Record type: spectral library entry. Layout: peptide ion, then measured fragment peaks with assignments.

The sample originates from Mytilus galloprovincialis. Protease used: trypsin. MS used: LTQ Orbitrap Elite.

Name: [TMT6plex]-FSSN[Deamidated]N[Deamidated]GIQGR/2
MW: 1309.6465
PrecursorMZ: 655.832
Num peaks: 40
101.0705 6 imm Q
112.0865 6 imm R-NH3
158.0925 13 y1-NH3
175.1194 23 y1
186.1529 7
188.1601 6
230.1702 62 tag ion
232.1407 8 y2
251.2478 52
253.2541 57
255.2487 52
255.2610 38
257.2555 43
259.2618 42
259.2745 39
325.1625 9
326.1462 13
343.1725 13 y3-NH3
349.2440 12 a1
360.1997 7 y3
377.2390 16 b1
461.2546 7
464.2703 9 b2
530.3047 100 y5
556.2865 6
569.3146 8
599.3257 12
627.3217 9
628.3042 12 y6-NH3
645.3324 60 y6
666.3301 30 b4
714.3530 6
760.3601 9 y7
781.3590 17 b5
838.3798 23 b6
923.4626 8 a7
934.4218 8 y9
951.4567 5 b7
1152.5267 11
1155.5413 10
Est. probability: 99%

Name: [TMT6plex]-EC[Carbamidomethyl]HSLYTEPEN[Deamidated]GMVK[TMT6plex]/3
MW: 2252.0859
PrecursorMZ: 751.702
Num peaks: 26
110.0705 21 imm H
136.0756 25 imm Y
199.1075 23
230.1698 100 tag ion
253.2412 76
253.2538 94
255.2478 84
257.2547 78
257.2671 68
259.2617 90
259.2743 70
261.2683 89
288.2018 15
314.6571 42
328.6536 22 b3++
363.1649 30 b4-H2O++
372.1704 50 b4++
376.2753 62 y1
475.3440 22 y2
519.2430 46 b2
656.2990 27 b3
663.4069 63 y4
743.3337 46 b4
778.4309 55 y5
907.4683 25 y6
1004.5256 31 y7
Est. probability: 99%

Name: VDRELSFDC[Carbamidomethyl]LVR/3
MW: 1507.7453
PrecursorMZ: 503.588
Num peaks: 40
120.0806 100 imm F
133.0430 13 imm C(cam)
133.0607 7
136.0758 8
175.1188 42 y1
185.1649 7
207.1125 18
230.1701 12
246.1274 15 int. C[Carbamidomethyl]L-CO
253.2409 9
255.1089 7
255.2607 9
257.1605 9 y2-NH3
273.1763 10
274.1219 7 int. C[Carbamidomethyl]L
276.0645 18 int. DC[Carbamidomethyl]
293.1710 8
298.1399 11
371.2038 17 b3
376.2740 8
384.1502 8
387.2707 17 y3
472.2521 17 a4
486.2678 8 int. RELS
500.2466 14 b4
547.3026 46 y4
547.3668 27
585.3351 20 a5
613.3293 13 b5
662.3278 33 y5
670.3450 7
672.3682 26 a6
682.3494 14 b6-H2O
700.3611 19 b6
760.4336 7
1135.3752 9
1214.0151 7
1313.4329 7
1320.4645 7
1473.0225 7
Est. probability: 99%

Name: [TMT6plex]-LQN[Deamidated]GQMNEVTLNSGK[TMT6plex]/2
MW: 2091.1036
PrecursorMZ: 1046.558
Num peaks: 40
173.1493 5
186.1530 4
188.1599 7
230.1702 100 tag ion
244.0927 6
251.2475 71
253.2538 71
255.2485 62
255.2608 57
257.2553 76
259.2616 53
259.2741 47
261.2681 60
301.1145 5 int. QN[Deamidated]G
315.2593 27 a1
343.2541 40 b1
351.3112 5
376.2767 5 y1
412.1466 5
433.2969 15 y2
443.3172 6 a2
471.3119 23 b2
489.3238 12
514.3535 5
520.3298 17 y3
586.3395 67 b3
634.3723 19 y4
643.3591 4 b4
743.4236 6 a5
747.4559 8 y5
771.4193 11 b5
848.5059 12 y6
849.4951 4
947.5728 9 y7
1016.4955 4 b7
1017.4860 4
1117.5381 5
1145.5428 9 b8
1506.7482 5
1621.7754 4
Est. probability: 99%

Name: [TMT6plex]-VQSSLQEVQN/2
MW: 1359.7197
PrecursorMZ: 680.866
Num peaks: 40
101.0707 18 imm Q
133.0611 17 y1
175.1192 19
183.1133 14
186.1532 15
201.1238 15
226.0829 13
227.0661 29
230.1699 97 tag ion
243.1085 36 y2-H2O
244.0928 22 y2-NH3
251.2478 78
253.2412 72
253.2540 95
255.2479 86
255.2606 66
257.2543 57
259.2617 64
259.2744 36
261.2685 54
329.2390 18 b1
376.2748 17
457.2969 25 b2
529.2705 13
544.3274 41 b3
601.4802 32
603.3668 32 a4
613.3493 51 b4-H2O
631.3596 100 b4
716.4505 27 a5
744.4460 75 b5
761.4705 20
841.6646 13
844.5089 18 a6
872.5034 70 b6
926.1593 12
973.5475 13 a7
1001.5436 37 b7
1120.2596 12
1127.7278 13
Est. probability: 99%